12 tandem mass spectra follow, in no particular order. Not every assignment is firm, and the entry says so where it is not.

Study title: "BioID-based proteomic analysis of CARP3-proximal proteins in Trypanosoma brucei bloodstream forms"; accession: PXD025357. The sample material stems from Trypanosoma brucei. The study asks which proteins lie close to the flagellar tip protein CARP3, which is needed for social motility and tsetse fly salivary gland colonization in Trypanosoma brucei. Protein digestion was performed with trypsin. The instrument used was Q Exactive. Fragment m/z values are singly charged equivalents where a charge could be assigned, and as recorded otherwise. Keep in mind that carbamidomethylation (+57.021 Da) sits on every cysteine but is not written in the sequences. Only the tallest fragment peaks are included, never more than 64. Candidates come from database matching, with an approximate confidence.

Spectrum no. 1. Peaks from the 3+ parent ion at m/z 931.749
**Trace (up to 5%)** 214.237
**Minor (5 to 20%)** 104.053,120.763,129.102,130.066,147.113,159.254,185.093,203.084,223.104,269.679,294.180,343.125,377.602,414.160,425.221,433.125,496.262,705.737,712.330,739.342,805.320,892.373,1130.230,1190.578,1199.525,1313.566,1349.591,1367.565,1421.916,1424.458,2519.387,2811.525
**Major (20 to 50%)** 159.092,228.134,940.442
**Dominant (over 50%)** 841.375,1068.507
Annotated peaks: 147.113: y(1), 294.180: y(2), 425.221: y(3), 496.262: y(4), 712.330: y(6), 841.375: y(7), 940.442: y(8), 1068.507: y(10), 1199.525: y(11), 1313.566: y(12), 1367.565: b(12), 129.102: y(1)-18, 343.125: b(4)-18, 414.160: b(5)-18, 805.320: b(8)-18, 203.084: int AM, 228.134: int LN, 104.053: imm. M, 159.092: imm. W
Putative peptide: ESSGAYNNQWMVLNMGAVESEAMFK
P(correct): 90%
Also possible: none
Elemental formula: C120H181N31O40S3

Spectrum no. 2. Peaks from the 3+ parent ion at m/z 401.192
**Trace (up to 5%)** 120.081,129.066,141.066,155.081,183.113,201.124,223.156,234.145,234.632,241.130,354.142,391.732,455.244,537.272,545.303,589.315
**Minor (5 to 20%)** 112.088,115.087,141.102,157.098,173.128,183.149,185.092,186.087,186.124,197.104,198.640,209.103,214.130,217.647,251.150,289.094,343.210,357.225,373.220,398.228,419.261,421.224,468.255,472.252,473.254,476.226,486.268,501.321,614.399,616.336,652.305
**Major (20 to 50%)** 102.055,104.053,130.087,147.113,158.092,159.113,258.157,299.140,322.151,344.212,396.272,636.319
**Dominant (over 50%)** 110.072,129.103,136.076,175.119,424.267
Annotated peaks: 175.119: y(1), 322.151: y(2), 421.224: y(3), 186.087: b(2), 537.272: b(5), 652.305: b(6), 258.157: y(2)-64, 357.225: y(3)-64, 486.268: y(4)-64, 158.092: a(2), 102.055: imm. E, 104.053: imm. M, 110.072: imm. H, 112.088: imm. R-17
Putative peptide: NAHLTDEVM(+15.99)R
P(correct): 95%
Also possible: none
Elemental formula: C48H80N16O18S

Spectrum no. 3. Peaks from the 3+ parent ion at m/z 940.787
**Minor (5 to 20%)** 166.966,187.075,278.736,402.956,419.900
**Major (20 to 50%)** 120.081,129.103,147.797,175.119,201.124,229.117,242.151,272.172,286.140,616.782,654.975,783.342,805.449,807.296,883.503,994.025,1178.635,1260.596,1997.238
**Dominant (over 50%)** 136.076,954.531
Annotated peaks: 175.119: y(1), 272.172: y(2), 883.503: y(8), 954.531: y(9), 286.140: b(3), 1260.596: b(12)
Putative peptide: AVDLGMNMITDVGCEM(+15.99)IADALLQAPR
P(correct): 50%
Also possible: AVDLGM(+15.99)NMITDVGCEMIADALLQAPR [5%]; AVDLGMNM(+15.99)ITDVGCEMIADALLQAPR [5%]; anything else [40%]
Positional isomers that this scan does not fully resolve.

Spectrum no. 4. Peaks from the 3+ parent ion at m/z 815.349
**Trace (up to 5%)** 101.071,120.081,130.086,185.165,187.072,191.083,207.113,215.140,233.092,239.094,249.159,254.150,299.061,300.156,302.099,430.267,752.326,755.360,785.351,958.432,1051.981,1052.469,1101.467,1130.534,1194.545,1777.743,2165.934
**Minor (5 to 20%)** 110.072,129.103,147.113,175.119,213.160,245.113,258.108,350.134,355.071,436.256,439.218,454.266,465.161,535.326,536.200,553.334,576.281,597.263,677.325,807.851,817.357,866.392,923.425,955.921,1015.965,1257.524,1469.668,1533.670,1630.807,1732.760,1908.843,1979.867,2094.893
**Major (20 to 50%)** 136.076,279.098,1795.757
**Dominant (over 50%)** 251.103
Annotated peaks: 147.113: y(1), 439.218: y(3), 576.281: y(4), 677.325: y(5), 1194.545: y(10), 752.326: y(13)(2+), 1795.757: y(15), 1908.843: y(16), 1979.867: y(17), 2094.893: y(18), 2165.934: y(19), 279.098: b(2), 350.134: b(3), 465.161: b(4), 536.200: b(5), 129.103: y(1)-18, 130.086: y(1)-17, 807.851: y(14)-18(2+), 1777.743: y(15)-18, 251.103: a(2), 187.072: int AD, 215.140: int IT, 258.108: int ADA, 300.156: int DAI, 302.099: int EDG, 110.072: imm. H, 136.076: imm. Y
Putative peptide: DYADAIYEDGHGM(+15.99)EAITHYEK
P(correct): 99%
Also possible: none
Elemental formula: C106H150N26O39S

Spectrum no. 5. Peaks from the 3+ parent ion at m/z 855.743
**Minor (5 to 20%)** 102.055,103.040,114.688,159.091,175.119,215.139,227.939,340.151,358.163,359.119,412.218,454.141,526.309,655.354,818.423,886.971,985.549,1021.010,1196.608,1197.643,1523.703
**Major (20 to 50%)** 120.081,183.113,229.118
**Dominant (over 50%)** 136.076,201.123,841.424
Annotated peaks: 175.119: y(1), 526.309: y(4), 655.354: y(5), 841.424: y(6), 818.423: y(12)(2+), 229.118: b(2), 358.163: b(3), 412.218: y(6)-18(2+), 340.151: b(3)-18, 102.055: a(1), 201.123: a(2), 215.139: int LT, 359.119: int DDQ, 120.081: imm. F, 136.076: imm. Y, 159.091: imm. W
Putative peptide: EVELTDDQLYEEFIWETIHR
P(correct): 90%
Also possible: none
Elemental formula: C116H169N27O39

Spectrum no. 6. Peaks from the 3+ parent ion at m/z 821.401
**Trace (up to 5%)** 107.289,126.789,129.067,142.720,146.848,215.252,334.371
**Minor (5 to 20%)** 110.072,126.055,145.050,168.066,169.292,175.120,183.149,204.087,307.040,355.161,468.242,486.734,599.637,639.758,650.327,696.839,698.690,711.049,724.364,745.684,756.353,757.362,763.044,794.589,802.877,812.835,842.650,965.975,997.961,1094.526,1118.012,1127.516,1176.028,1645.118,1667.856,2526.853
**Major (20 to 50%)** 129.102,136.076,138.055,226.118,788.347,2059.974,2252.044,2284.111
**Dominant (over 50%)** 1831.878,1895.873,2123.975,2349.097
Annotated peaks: 175.120: y(1), 696.839: y(11)(2+), 1895.873: y(15), 997.961: y(16)(2+), 2123.975: y(17), 2252.044: y(18), 2349.097: y(19), 468.242: b(4), 1831.878: y(15)-64, 965.975: y(16)-64(2+), 2059.974: y(17)-64, 1118.012: y(18)-17(2+), 183.149: a(2), 226.118: int PQ, 355.161: int PQE, 110.072: imm. H, 136.076: imm. Y
Putative peptide: IPQEVLNEM(+15.99)YHQGQTYRPSR
P(correct): 90%
Also possible: none
Elemental formula: C106H164N32O34S

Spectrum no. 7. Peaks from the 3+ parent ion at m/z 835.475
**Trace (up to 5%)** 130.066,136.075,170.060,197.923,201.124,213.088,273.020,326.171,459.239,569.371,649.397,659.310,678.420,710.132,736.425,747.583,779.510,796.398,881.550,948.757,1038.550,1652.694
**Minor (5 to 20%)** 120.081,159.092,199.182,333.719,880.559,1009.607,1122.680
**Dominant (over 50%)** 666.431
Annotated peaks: 569.371: y(5), 666.431: y(6), 333.719: y(6)(2+), 779.510: y(7), 880.559: y(8), 1009.607: y(9), 1122.680: y(10), 649.397: y(6)-17, 199.182: a(2), 201.124: int LS
Putative peptide: ILNTPVQGMELSVIETLPPIIAR
P(correct): 90%
Also possible: none
Elemental formula: C113H194N28O33S

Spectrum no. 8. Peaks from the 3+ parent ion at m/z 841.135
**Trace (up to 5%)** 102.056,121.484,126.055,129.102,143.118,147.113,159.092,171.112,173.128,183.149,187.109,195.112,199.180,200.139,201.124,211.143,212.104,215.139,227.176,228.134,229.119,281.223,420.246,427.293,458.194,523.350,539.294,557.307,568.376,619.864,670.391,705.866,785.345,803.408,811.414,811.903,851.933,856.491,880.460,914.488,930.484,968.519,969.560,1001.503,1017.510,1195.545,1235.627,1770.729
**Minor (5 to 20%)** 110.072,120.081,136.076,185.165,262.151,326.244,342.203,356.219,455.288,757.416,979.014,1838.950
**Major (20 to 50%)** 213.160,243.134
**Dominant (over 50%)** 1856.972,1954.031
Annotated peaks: 147.113: y(1), 420.246: y(4), 557.307: y(5), 670.391: y(6), 757.416: y(7), 856.491: y(8), 880.460: y(16)(2+), 1856.972: y(17), 1954.031: y(18), 213.160: b(2), 326.244: b(3), 455.288: b(4), 568.376: b(5), 129.102: y(1)-18, 539.294: y(5)-18, 1838.950: y(17)-18, 968.519: y(18)-18(2+), 185.165: a(2), 427.293: a(4), 173.128: int TV-28, 183.149: int LP-28, 187.109: int VS, 195.112: int PP, 201.124: int TV, 211.143: int LP, 215.139: int LE-28, 243.134: int LE, 342.203: int VLE, 356.219: int LEL, 102.056: imm. E, 110.072: imm. H, 136.076: imm. Y
Putative peptide: IVLELPPPYNTDTVLVSLHSVSK
P(correct): 99%
Also possible: none
Elemental formula: C116H189N27O35

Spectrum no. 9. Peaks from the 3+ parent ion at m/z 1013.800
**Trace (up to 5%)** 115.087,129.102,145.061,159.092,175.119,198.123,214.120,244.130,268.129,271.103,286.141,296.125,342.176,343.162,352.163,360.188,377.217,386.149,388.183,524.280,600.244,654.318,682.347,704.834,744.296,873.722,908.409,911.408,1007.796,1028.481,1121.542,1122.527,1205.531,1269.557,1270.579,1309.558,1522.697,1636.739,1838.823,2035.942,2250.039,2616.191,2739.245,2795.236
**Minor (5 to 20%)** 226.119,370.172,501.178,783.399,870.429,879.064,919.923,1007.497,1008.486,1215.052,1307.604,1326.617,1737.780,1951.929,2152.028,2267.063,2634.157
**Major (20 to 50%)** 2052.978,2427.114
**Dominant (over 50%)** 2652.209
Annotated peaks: 175.119: y(1), 377.217: y(3), 524.280: y(4), 682.347: y(6), 783.399: y(7), 870.429: y(8), 1007.497: y(9), 1121.542: y(10), 1307.604: y(11), 654.318: y(11)(2+), 704.834: y(12)(2+), 1522.697: y(13), 1636.739: y(14), 1737.780: y(15), 1838.823: y(16), 919.923: y(16)(2+), 1951.929: y(17), 2052.978: y(18), 2152.028: y(19), 2267.063: y(20), 2427.114: y(21), 2652.209: y(23), 1326.617: y(23)(2+), 2739.245: y(24), 145.061: b(2), 244.130: b(3), 388.183: b(5), 360.188: y(3)-17, 911.408: y(16)-17(2+), 2035.942: y(18)-17, 2250.039: y(20)-17, 1205.531: y(21)-17(2+), 1269.557: y(22)-17(2+), 2634.157: y(23)-18, 226.119: b(3)-18, 370.172: b(5)-18, 1007.796: prec-18(3+), 214.120: int GVG, 386.149: int PQC, 501.178: int PQCD, 600.244: int PQCDV, 159.092: imm. W
Putative peptide: SGVGSPQCDVTLTTNNTWNHSTSAFTTR
P(correct): 99%
Also possible: none
Elemental formula: C126H195N39O47S

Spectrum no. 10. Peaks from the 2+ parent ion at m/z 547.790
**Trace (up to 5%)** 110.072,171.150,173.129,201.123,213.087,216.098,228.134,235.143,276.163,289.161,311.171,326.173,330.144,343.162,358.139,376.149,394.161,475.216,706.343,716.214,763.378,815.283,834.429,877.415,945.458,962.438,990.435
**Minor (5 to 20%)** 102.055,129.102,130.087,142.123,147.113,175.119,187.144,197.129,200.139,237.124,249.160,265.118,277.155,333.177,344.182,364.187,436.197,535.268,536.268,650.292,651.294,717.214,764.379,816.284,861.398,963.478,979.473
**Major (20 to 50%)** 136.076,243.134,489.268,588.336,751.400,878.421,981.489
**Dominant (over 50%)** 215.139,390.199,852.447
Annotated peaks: 147.113: y(1), 333.177: y(3), 390.199: y(4), 489.268: y(5), 588.336: y(6), 751.400: y(7), 852.447: y(8), 981.489: y(9), 243.134: b(2), 344.182: b(3), 129.102: y(1)-18, 130.087: y(1)-17, 834.429: y(8)-18, 963.478: y(9)-18, 326.173: b(3)-18, 215.139: a(2), 237.124: int TY-28, 265.118: int TY, 343.162: int VGGE, 364.187: int TYV, 376.149: int ETY-18, 394.161: int ETY, 102.055: imm. E, 136.076: imm. Y
Putative peptide: IETYVVGGEK
P(correct): 99%
Also possible: none
Elemental formula: C49H79N11O17

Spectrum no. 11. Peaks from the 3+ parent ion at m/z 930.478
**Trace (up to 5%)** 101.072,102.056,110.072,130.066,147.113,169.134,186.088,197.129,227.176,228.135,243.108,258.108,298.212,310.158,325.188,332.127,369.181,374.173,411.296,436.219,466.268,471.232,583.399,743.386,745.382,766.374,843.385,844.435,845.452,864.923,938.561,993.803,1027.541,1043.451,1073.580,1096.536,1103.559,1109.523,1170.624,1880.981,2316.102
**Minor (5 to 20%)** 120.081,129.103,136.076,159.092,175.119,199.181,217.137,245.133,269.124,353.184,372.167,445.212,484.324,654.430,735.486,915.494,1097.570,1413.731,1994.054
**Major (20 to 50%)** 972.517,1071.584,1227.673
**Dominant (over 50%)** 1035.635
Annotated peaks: 175.119: y(1), 484.324: y(4), 583.399: y(5), 654.430: y(6), 1035.635: y(10), 186.088: b(2), 372.167: b(3), 471.232: b(4), 1043.451: b(10), 228.135: int VGA, 243.108: int AGGG, 258.108: int EGA, 269.124: int PGN, 102.056: imm. E, 159.092: imm. W
Putative peptide: NAWVDEGAEAGGGAEVGAIPGNLAVPVIR
P(correct): 90%
Also possible: none
Elemental formula: C122H193N35O40

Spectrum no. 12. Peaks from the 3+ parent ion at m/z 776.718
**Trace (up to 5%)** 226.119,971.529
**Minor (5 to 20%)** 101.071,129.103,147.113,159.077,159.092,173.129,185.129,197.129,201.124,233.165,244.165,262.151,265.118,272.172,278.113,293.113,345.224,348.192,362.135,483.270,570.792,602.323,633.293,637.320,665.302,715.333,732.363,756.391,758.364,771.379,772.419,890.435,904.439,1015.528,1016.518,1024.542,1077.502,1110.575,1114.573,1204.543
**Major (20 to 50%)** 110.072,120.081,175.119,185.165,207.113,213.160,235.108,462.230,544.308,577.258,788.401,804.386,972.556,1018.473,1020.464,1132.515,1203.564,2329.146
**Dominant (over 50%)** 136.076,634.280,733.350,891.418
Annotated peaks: 175.119: y(1), 345.224: y(3), 772.419: y(7), 1015.528: y(9), 1114.573: y(10), 665.302: b(5), 891.418: b(7), 1077.502: b(9), 101.071: imm. Q, 110.072: imm. H, 136.076: imm. Y
Putative peptide: RMDYVPEVSHVDQAIQDGIR
P(correct): 90%
Also possible: none
Elemental formula: C99H158N30O33S